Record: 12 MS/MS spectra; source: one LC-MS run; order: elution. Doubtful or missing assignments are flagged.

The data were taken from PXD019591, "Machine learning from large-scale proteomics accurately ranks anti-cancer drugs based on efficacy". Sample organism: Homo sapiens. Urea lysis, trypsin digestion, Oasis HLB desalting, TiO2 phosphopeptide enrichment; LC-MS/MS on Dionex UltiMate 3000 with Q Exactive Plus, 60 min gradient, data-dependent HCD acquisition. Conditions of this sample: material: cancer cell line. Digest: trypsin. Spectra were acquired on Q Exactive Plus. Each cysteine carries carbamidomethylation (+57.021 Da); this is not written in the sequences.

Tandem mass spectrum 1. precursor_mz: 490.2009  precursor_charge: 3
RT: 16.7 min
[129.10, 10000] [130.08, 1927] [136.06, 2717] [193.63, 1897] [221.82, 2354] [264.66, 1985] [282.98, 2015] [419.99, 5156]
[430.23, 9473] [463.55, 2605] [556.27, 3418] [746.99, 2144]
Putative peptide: KGSM(+15.99)SNGHGS(+79.97)PGEK
P(correct): 0.55
Precursor neutral mass: 1467.581 Da
Peak labels: 129.10 (y1-18), 430.23 (y4), 556.27 (y6-98), 130.08 (y1-17)

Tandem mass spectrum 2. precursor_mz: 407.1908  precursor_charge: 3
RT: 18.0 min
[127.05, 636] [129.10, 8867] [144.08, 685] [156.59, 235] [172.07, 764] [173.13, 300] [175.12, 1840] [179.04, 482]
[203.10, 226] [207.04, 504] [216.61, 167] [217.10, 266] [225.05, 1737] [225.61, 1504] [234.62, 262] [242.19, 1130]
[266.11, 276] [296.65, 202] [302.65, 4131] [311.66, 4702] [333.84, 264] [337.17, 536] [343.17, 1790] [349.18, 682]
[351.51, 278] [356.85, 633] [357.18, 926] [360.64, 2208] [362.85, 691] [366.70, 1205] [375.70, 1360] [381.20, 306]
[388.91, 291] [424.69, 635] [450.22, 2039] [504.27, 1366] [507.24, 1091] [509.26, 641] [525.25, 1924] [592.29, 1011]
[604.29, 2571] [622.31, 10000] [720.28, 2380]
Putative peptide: NGSLKPGSS(+79.97)HR
P(correct): 0.50
Lower-ranked matches: NGSLKPGS(+79.97)SHR 0.45
The peaks do not settle the modification site.
Precursor neutral mass: 1218.551 Da
Peak labels for the first candidate: 622.31 (y6-98), 311.66 (y6-98^2), 720.28 (y6), 360.64 (y6^2), 525.25 (y5-98), 175.12 (y1), 504.27 (y10-98^2), 375.70 (y7-98^2), 242.19 (LK internal), 172.07 (b2), 144.08 (a2), 424.69 (y7^2), 381.20 (y3-98), 234.62 (y4-98^2), 156.59 (y2^2)

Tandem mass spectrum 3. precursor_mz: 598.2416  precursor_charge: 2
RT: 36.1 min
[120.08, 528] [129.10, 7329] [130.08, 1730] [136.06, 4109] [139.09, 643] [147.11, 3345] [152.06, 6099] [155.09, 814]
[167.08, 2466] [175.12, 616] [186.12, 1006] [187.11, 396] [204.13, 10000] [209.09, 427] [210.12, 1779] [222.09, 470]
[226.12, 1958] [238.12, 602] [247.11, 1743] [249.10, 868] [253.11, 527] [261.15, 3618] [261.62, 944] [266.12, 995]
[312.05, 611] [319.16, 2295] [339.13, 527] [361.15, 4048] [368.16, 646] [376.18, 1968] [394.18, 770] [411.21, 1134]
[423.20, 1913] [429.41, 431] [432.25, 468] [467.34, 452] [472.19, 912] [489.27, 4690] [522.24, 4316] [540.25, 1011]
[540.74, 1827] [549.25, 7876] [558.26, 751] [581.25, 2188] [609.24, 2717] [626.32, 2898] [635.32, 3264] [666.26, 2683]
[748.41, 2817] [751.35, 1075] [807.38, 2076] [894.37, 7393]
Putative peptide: (-17.03)-QYS(+79.97)QHGLDGK
P(correct): 0.99
Calculated monoisotopic mass: 1194.4707 Da; Precursor neutral mass: 1194.469 Da; Stretches of unproven order: Q1-Q4
Peak labels: 204.13 (y2), 549.25 (precursor-98^2), 894.37 (b8-98), 129.10 (y1-18), 489.27 (y5), 147.11 (y1), 626.32 (y6), 609.24 (b5-98), 666.26 (b6-98), 319.16 (y3), 423.20 (HGLD internal), 247.11 (a2), 130.08 (y1-17), 186.12 (y2-18), 266.12 (QH internal), 472.19 (b4-98), 432.25 (y4), 187.11 (y2-17)

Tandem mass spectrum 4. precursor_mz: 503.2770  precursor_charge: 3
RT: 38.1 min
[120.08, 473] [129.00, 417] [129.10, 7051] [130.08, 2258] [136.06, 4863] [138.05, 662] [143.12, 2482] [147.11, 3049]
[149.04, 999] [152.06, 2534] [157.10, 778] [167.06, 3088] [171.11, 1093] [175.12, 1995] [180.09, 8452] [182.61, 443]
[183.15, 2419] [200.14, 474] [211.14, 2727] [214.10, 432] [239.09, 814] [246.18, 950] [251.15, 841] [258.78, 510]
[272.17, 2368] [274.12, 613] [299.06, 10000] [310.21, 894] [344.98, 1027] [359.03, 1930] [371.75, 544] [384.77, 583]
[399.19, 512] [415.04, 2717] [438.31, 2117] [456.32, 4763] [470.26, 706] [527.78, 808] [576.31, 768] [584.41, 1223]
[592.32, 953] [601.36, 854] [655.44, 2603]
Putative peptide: KT(+79.97)SEVDLAKPLVK
P(correct): 0.55
Lower-ranked matches: KTS(+79.97)EVDLAKPLVK 0.40
The peaks do not settle the modification site.
Precursor neutral mass: 1506.809 Da
Peak labels for the first candidate: 129.10 (y1-18), 456.32 (y4), 147.11 (y1), 655.44 (y6), 130.08 (y1-17), 438.31 (y4-18), 584.41 (y5), 246.18 (y2), 384.77 (y7^2)

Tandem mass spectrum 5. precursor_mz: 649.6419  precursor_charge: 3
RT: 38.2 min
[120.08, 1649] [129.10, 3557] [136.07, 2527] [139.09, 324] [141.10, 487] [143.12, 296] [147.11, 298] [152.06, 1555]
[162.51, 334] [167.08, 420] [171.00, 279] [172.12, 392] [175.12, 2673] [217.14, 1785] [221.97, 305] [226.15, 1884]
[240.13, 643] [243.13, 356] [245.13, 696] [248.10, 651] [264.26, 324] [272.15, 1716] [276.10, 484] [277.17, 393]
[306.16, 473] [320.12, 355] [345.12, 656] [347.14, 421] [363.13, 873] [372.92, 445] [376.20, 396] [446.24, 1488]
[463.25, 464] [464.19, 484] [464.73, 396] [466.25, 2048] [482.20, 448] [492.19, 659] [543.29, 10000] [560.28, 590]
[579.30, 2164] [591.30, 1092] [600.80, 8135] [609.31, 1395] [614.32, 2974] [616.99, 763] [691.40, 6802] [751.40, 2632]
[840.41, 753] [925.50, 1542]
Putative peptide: LGS(+79.97)VTHVTSFSHAPPSSR
P(correct): 0.30
Lower-ranked matches: LGSVTHVTS(+79.97)FSHAPPSSR 0.20; LGSVTHVT(+79.97)SFSHAPPSSR 0.15; LGSVTHVTSFS(+79.97)HAPPSSR 0.10
The peaks do not settle the modification site.
Precursor neutral mass: 1945.904 Da
Peak labels for the first candidate: 543.29 (y5), 614.32 (y6), 175.12 (y1), 751.40 (y7), 272.15 (y5^2), 120.08 (immonium F), 446.24 (y4), 616.99 (precursor-98^3), 240.13 (b3-98), 306.16 (HAP internal), 376.20 (y7^2), 143.12 (a2)

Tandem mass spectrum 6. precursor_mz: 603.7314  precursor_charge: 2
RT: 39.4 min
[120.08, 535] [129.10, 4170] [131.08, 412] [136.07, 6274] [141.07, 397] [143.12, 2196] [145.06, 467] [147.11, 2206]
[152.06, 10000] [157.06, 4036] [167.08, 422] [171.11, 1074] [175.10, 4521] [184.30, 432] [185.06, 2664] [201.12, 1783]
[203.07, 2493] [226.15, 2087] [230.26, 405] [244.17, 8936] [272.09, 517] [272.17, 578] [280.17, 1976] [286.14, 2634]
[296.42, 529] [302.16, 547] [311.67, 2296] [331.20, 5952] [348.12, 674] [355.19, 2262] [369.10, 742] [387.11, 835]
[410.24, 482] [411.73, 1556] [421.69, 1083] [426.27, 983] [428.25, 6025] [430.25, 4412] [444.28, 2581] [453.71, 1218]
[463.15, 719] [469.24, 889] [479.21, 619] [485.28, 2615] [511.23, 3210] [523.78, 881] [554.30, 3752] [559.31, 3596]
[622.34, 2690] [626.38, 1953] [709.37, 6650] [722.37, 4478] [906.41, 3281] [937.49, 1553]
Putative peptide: SDS(+79.97)DYDLSPK
P(correct): 0.99
Calculated monoisotopic mass: 1205.4489 Da; Precursor neutral mass: 1205.448 Da; Stretches of unproven order: S1-D2, S3-D4
Peak labels: 244.17 (y2), 331.20 (y3), 722.37 (y6), 129.10 (y1-18), 559.31 (y5), 906.41 (y8-98), 511.23 (y9-98^2), 185.06 (b2-18), 444.28 (y4), 203.07 (b2), 147.11 (y1), 226.15 (y2-18), 453.71 (y8-98^2), 426.27 (y4-18), 387.11 (b4-98), 479.21 (YDLS internal), 272.09 (b3-98)

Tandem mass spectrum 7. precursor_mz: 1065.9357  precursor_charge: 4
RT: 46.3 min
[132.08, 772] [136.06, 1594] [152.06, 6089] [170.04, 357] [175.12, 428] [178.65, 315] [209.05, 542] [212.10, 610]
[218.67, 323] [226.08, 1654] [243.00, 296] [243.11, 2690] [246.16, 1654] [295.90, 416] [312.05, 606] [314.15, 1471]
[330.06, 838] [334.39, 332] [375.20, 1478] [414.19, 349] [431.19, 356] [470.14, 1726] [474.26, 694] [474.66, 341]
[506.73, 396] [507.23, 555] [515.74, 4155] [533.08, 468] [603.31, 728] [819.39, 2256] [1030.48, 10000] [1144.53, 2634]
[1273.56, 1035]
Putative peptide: unknown
Precursor neutral mass: 4259.714 Da

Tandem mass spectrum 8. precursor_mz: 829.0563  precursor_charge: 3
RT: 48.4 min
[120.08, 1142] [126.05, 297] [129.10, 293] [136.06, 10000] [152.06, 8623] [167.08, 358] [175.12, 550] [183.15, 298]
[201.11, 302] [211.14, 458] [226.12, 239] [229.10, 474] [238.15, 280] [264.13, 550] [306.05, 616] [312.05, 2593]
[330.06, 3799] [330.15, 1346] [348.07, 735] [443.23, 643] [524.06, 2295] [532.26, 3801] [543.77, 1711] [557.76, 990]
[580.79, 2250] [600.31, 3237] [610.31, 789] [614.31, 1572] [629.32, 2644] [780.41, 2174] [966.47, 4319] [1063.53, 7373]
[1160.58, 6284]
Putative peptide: IPMTPTSSFVS(+79.97)PPPPTASPHSNR
P(correct): 0.80
Precursor neutral mass: 2484.147 Da
Peak labels: 1063.53 (y10), 1160.58 (y11), 966.47 (y9), 532.26 (y10^2), 629.32 (y12^2), 580.79 (y11^2), 330.15 (PMT internal), 120.08 (immonium F), 610.31 (y5), 443.23 (b4), 175.12 (y1), 229.10 (PM internal), 211.14 (b2), 201.11 (PM-28 internal), 183.15 (a2)

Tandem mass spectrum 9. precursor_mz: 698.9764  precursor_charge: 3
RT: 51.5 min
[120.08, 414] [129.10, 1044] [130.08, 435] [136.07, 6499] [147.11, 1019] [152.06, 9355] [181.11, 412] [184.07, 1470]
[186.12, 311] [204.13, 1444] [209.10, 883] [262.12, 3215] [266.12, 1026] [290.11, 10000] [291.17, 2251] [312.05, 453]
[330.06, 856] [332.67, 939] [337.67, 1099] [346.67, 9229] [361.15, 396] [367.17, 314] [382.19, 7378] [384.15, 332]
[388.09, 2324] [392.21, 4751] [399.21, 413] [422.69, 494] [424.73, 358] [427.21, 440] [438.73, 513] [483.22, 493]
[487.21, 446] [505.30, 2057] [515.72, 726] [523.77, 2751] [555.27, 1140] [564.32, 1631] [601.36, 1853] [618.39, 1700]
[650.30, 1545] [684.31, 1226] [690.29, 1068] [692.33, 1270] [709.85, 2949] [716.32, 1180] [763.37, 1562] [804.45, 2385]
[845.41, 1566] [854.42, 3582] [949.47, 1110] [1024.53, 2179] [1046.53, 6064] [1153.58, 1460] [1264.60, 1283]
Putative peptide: S(+79.97)GYAFAHQEGYGELITSGK
P(correct): 0.99
Calculated monoisotopic mass: 2093.9096 Da; Precursor neutral mass: 2093.907 Da; Stretches of unproven order: S1-Y3, A4-A6, H7-Q8, G10-Y11, G12-E13
Peak labels: 290.11 (b3-98), 392.21 (y4), 854.42 (y16^2), 709.85 (y13^2), 804.45 (y8), 388.09 (b3), 291.17 (y3), 1024.53 (y10), 505.30 (y5), 601.36 (y6-17), 618.39 (y6), 845.41 (y16-18^2), 1153.58 (y11), 204.13 (y2), 1264.60 (y12-17), 716.32 (b7-98), 690.29 (b13-98^2), 129.10 (y1-18), 266.12 (HQ internal), 147.11 (y1), 209.10 (AH internal), 515.72 (b10-98^2), 422.69 (b8-98^2), 487.21 (b9-98^2), 427.21 (AFAH internal), 130.08 (y1-17), 120.08 (immonium F), 181.11 (AH-28 internal), 361.15 (b4-98), 186.12 (y2-18)

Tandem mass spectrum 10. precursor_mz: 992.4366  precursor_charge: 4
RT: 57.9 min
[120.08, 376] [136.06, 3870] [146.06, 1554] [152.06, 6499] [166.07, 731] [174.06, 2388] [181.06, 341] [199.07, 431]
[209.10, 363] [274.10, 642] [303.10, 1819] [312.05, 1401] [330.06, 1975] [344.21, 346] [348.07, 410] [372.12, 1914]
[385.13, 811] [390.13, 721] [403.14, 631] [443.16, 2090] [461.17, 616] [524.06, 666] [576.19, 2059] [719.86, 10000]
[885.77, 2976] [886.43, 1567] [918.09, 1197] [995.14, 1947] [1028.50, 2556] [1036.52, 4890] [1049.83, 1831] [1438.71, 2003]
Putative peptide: (+42.01)-MESADFYEAEPRPPM(+15.99)SSHLQS(+79.97)PPHAPSSAAFGFPR
P(correct): 0.40
Lower-ranked matches: (+42.01)-MESADFYEAEPRPPM(+15.99)SS(+79.97)HLQSPPHAPSSAAFGFPR 0.05; (+42.01)-MESADFYEAEPRPPM(+15.99)S(+79.97)SHLQSPPHAPSSAAFGFPR 0.05; (+42.01)-MESADFY(+79.97)EAEPRPPM(+15.99)SSHLQSPPHAPSSAAFGFPR 0.05
The peaks do not settle the modification site.
Precursor neutral mass: 3965.717 Da
Peak labels for the first candidate: 719.86 (y14^2), 1036.52 (y10), 174.06 (b1), 443.16 (b4-18), 576.19 (b5), 1438.71 (y14), 372.12 (b3-18), 303.10 (b2), 146.06 (a1), 918.09 (y25^3), 390.13 (b3), 274.10 (SAD internal), 403.14 (ESAD internal), 461.17 (b4), 120.08 (immonium F), 209.10 (HA internal)

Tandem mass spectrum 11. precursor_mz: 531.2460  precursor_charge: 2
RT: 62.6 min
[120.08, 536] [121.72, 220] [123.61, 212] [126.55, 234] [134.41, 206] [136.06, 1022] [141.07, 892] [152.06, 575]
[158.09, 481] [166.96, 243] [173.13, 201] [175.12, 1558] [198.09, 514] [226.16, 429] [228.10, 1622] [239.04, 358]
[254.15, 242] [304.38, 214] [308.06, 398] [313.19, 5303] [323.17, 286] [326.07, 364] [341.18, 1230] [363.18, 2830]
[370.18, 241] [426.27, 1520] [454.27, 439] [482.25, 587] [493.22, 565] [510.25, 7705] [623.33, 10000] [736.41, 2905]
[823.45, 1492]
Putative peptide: S(+79.97)ASLLFGMR
P(correct): 0.99
Calculated monoisotopic mass: 1060.4777 Da; Precursor neutral mass: 1060.477 Da; Stretches of unproven order: S1-A2, G7-M8
Peak labels: 623.33 (y5), 510.25 (y4), 736.41 (y6), 363.18 (y3), 228.10 (b3-98), 175.12 (y1), 823.45 (y7), 341.18 (b4-98), 141.07 (b2-98), 482.25 (precursor-98^2), 493.22 (y4-17), 120.08 (immonium F), 158.09 (y1-17), 454.27 (b5-98), 308.06 (b3-18), 326.07 (b3), 239.04 (b2)

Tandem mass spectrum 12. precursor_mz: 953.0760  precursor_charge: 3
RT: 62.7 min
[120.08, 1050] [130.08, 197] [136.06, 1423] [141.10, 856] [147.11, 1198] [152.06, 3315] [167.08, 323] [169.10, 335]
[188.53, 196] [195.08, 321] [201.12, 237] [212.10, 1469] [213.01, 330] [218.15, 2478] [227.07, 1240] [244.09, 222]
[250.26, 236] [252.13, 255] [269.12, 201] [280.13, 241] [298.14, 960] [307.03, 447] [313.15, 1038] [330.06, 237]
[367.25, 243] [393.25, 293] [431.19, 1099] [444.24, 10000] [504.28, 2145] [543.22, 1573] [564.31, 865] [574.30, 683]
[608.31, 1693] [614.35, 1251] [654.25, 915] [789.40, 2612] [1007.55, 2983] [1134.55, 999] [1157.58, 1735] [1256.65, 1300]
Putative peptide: MDS(+79.97)NIQGIENPGFEAS(+79.97)PPAQGIPEAK
P(correct): 0.90
Calculated monoisotopic mass: 2856.2079 Da; Precursor neutral mass: 2856.206 Da; Stretches of unproven order: M1-S16, P17-Q20, G21-I22, P23-E24
Peak labels: 444.24 (y4), 1007.55 (y10), 789.40 (y16-98^2), 218.15 (y2), 504.28 (y10^2), 543.22 (b5-98), 212.10 (NP internal), 614.35 (y6), 147.11 (y1), 431.19 (PGFE internal), 120.08 (immonium F), 298.14 (PEA internal), 564.31 (PPAQGI internal), 141.10 (PA-28 internal), 574.30 (y12-98^2), 169.10 (PA internal), 280.13 (PEA-18 internal), 201.12 (y2-17), 244.09 (EN internal), 269.12 (NPG internal), 130.08 (y1-17)